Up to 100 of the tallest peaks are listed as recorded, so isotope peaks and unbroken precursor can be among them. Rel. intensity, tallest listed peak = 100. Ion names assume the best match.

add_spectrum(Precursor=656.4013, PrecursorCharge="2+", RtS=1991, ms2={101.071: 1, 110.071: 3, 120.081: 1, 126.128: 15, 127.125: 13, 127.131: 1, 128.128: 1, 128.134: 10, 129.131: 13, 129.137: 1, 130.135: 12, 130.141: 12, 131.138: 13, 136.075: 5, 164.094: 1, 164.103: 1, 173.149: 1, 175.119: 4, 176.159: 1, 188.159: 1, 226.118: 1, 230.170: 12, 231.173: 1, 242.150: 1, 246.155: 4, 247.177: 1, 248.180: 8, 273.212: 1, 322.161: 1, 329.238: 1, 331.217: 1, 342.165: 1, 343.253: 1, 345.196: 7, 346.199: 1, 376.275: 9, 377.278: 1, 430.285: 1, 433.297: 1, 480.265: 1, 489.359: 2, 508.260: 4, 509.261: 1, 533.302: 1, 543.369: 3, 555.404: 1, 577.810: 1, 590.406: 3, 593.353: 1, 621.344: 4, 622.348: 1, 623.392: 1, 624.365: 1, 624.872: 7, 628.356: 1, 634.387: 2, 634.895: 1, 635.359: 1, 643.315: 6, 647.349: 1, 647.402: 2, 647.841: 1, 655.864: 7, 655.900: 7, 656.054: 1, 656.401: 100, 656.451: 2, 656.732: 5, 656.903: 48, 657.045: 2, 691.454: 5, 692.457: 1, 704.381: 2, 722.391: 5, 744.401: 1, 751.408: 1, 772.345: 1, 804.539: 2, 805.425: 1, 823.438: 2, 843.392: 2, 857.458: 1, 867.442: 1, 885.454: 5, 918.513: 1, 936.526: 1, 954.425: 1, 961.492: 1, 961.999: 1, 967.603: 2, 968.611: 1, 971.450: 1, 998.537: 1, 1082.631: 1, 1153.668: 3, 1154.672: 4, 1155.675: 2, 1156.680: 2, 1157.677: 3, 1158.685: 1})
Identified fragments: 656.401: precursor++; 656.903: precursor++ isotope; 126.128: reporter; 127.125: reporter; 129.131: reporter; 131.138: reporter; 130.135: reporter; 230.170: intact tag; 130.141: reporter; 128.134: reporter; 376.275: y_1+; 345.196: b_1+; 136.075: Y immonium; 722.391: b_4+; 691.454: y_4+; 508.260: b_2+; 621.344: b_3+; 590.406: y_3+; 489.359: y_2+; 704.381: b_4-H2O+; 967.603: y_6+; 804.539: y_5+; 823.438: b_5+; 480.265: a_2+; 129.137: reporter; 128.128: reporter; 692.457: y_4+ isotope; 127.131: reporter; 936.526: b_6+; 377.278: y_1+ isotope; 231.173: intact tag isotope; 805.425: b_5-H2O+; 593.353: a_3+; 622.348: b_3+ isotope; 918.513: b_6-H2O+; 509.261: b_2+ isotope; 968.611: y_6+ isotope; 346.199: b_1+ isotope
Putative peptide: [+229.1629]-DYITTIK[+229.1629] [99%]
Mods: a TMT 6/10/11-plex tag on the N-terminus and a TMT 6/10/11-plex tag on K7
Molecular formula: C55[13C]8H104N10[15N]2O17
Error: +2.2 ppm
Share of listed intensity explained: 73%
Bonds covered: 6 of 6
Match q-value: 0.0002
Protein: Sensory/regulatory protein RpfC (DQK91_20235, A0A6P1ZCD9)
Location: 185-191
Organism: Oceanidesulfovibrio marinus
Observed mass: 1310.788 Da
Residues whose order the peaks leave open: none
Probably mixed in: [+229.1629]-LYESYIQAEPQGDAR (3+), giving 175.119: y_1+; 246.155: y_2+; 635.359: b_3+; 643.315: y_6+; 843.392: y_8+; 885.454: b_5+; 971.450: y_9+; 998.537: b_6+

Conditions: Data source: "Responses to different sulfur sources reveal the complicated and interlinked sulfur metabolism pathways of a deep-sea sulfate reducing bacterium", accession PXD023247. This sample is of Oceanidesulfovibrio marinus origin. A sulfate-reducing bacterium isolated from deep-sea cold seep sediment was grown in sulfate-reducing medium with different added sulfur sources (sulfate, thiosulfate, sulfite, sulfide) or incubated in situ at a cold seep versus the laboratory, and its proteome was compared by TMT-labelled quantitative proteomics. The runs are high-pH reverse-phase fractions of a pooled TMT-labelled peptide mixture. The sample: run type: fraction series; strain: CS1; material: cells. The peptides come from proteins digested with trypsin. Precursors were fragmented using HCD; instrument: Q Exactive Plus.